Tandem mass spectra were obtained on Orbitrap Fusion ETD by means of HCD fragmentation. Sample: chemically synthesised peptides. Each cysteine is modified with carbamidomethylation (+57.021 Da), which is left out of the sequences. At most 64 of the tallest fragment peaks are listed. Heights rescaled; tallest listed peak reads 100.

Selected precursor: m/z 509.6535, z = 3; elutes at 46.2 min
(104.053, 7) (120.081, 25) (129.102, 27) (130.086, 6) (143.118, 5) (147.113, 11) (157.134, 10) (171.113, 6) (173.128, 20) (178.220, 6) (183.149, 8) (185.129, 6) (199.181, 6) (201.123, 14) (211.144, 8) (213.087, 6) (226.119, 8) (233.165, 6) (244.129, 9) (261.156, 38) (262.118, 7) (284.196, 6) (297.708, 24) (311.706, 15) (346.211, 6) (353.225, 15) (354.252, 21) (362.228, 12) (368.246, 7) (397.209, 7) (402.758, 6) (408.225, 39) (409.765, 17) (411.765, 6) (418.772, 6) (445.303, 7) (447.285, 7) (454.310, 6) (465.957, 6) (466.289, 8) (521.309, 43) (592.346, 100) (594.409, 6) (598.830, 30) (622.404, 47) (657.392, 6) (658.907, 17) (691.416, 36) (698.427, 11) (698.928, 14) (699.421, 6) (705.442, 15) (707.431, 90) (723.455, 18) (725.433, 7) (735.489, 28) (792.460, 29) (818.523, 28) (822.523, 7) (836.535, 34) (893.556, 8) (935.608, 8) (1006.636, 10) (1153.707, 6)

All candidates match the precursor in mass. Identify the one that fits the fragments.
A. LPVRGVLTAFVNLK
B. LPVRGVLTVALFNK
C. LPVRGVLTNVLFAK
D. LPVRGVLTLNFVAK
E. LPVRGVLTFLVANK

B

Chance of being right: 99%
Assigned peaks: 592.35: y5 | 707.43: y13(2+) | 622.40: b6 | 521.31: y4 | 408.23: y3 | 261.16: y2 | 691.42: y6 | 836.54: b8 | 792.46: y7 | 735.49: b7 | 818.52: b8-18 | 129.10: y1-18 | 120.08: imm(F) | 173.13: int TV-28 | 658.91: y12(2+) | 409.77: b8-18(2+) | 353.23: int PVR | 311.71: b6(2+) | 201.12: int TV | 698.93: y13-18(2+) M+1 | 147.11: y1 | 698.43: y13-18(2+) | 1006.64: b10 | 157.13: int AL-28 | 244.13: y2-17 | 183.15: a2 | 935.61: b9 | 211.14: b2 | 368.25: b7(2+) | 262.12: int FN | 346.21: y6(2+) | 699.42: y13-18(2+) M+2 | 418.77: b8(2+) | 171.11: int VA | 594.41: a6 | 284.20: int VAL | 130.09: y1-17 | 185.13: int AL | 143.12: int VA-28